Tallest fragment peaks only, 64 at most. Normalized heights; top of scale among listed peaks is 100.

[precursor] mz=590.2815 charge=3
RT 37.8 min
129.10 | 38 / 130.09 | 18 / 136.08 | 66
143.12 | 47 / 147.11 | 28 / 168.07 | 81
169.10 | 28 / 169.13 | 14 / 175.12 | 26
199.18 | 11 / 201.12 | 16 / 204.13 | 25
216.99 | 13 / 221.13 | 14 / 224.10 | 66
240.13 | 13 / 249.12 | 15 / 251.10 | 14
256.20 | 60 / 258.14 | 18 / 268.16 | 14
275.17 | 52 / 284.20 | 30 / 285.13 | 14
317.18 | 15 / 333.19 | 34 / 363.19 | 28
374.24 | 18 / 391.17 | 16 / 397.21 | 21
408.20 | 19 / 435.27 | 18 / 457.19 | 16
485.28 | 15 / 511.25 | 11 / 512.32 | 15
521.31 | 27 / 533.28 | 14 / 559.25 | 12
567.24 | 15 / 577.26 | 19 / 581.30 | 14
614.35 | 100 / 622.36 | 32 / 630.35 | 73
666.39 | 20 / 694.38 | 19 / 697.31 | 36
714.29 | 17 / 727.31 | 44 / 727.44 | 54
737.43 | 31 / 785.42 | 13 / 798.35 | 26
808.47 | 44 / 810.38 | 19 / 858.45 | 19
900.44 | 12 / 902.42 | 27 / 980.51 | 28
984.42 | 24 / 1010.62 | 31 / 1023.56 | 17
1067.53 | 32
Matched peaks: 147.11: y1 +K | 204.13: y2 +G | 275.17: y3 +A | 374.24: y4 +V | 521.31: y5 +F | 622.36: y6 +T | 785.42: y7 +Y | 900.44: y8 +D | 408.20: b3 +[Carbamidomethyl]-NVH | 727.31: b6 +FGD | 798.35: b7 +A | 984.42: b9 +AD | 129.10: y1-H2O | 130.09: y1-NH3 | 258.14: y3-NH3 | 391.17: b3-NH3 | 457.19: int. HFGD | 136.08: imm. Y
Top hit: [Carbamidomethyl]-NVHFGDAADYTFVAGK (50%); or NVH[Carbamidomethyl]FGDAADYTFVAGK (20%)
Same sequence; the site is what is uncertain.

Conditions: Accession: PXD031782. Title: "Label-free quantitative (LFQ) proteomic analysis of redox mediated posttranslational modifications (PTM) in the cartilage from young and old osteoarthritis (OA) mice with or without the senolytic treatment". The sample was taken from Mus musculus. Conditions of this sample: strain: C57BL/6; material: knee joint cartilage; health: osteoarthritis (anterior cruciate ligament transection). The digesting enzyme was trypsin. Instrument used: Q Exactive HF.